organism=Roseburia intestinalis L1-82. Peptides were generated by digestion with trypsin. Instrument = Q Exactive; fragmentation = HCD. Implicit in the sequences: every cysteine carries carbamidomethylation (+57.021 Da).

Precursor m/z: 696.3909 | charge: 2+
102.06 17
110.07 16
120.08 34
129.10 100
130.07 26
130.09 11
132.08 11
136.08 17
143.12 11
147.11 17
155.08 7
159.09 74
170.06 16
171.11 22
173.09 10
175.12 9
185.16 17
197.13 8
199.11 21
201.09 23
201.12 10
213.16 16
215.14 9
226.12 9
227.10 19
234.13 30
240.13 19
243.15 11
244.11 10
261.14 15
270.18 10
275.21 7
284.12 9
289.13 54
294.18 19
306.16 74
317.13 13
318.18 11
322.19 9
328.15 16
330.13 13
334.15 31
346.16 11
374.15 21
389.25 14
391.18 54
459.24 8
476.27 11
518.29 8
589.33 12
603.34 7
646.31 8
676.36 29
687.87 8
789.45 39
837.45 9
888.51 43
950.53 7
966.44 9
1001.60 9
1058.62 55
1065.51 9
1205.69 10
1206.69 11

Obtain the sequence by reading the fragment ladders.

The precursor's neutral mass is 1390.767 Da, given m/z 696.3909 and charge 2+.

y ladder, starting at 19.018 for water plus a proton, read from the C-terminus:
y1 147.11: +128.09 = K
y2 275.21: +128.10 = K
y3 389.25: +114.04 = N
y4 518.29: +129.04 = E
y5 589.33: +71.04 = A
y6 676.36: +87.03 = S
y7 789.45: +113.09 = L/I
y8 888.51: +99.06 = V
y9 1001.60: +113.09 = L/I
y10 1058.62: +57.02 = G
y11 1205.69: +147.07 = F
Spacing between the final y ion and MH+: 186.08 = W

Series: b; read from: N-terminus; start: a proton (1.007):
b2 334.15: +333.14 = tentatively F + W, order unknown
b3 391.18: +57.03 = G

The spectrum matches WFGIVLSAENKK, whose calculated mass is 1390.761 Da. Caveat: nothing in these steps tells L from I.

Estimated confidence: high
Peak labels: 147.11 y1, 275.21 y2, 389.25 y3, 518.29 y4, 589.33 y5, 676.36 y6, 789.45 y7, 888.51 y8, 1001.60 y9, 1058.62 y10, 1205.69 y11, 603.34 y11^2, 334.15 b2, 391.18 b3, 129.10 y1-18, 130.09 y1-17, 306.16 a2, 687.87 p-17^2, 143.12 GI-28 internal, 171.11 GI internal, 173.09 AE-28 internal, 185.16 IV-28 internal, 201.09 AE internal, 201.12 LS internal, 213.16 IV internal, 243.15 NK internal, 270.18 GIV internal, 318.18 FGI internal, 102.06 Imm-E, 120.08 Imm-F, 159.09 Imm-W, 1206.69 y11 13C